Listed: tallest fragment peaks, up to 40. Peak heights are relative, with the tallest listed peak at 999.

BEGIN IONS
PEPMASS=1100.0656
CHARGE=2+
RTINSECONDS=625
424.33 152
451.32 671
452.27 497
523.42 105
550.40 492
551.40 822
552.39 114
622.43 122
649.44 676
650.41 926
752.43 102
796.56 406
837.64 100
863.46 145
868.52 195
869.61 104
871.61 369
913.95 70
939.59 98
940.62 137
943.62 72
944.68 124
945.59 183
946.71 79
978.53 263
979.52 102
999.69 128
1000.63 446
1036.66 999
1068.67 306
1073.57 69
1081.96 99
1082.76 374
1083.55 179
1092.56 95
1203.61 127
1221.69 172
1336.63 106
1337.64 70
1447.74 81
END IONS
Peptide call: [+304.2071]-SVGSLDDEPGGEAETK[+304.2071], strong
Modified residues: a TMTpro tag on the N-terminus and a TMTpro tag on K16; Elemental formula: C80[13C]14H153N19[15N]4O36; Monoisotopic mass: 2198.1200 Da; Error: -1.5 ppm; Matched intensity: 20%; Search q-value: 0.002; Protein's organism: Homo sapiens; Measured neutral mass: 2198.117 Da; Cleavage: one end was not made by the enzyme
Annotation: 451.32 [y1] | 552.39 [y2] | 752.43 [y4] | 863.46 [b6] | 978.53 [b7] | 979.52 [b7 iso1] | 1092.56 [y8] | 1203.61 [y9-H2O] | 1221.69 [y9] | 1336.63 [y10] | 1337.64 [y10 iso1] | 1447.74 [b12]

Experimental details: Biological source: Homo sapiens. The sample: strain: HEK293T; material: cultured cells; extract: AHA-labelled newly synthesized proteins, streptavidin enrichment. Protein cleavage by trypsin. Spectra from Orbitrap Fusion Lumos, fragmentation method CID. MS2 resolution: low (0.5 m/z tolerance).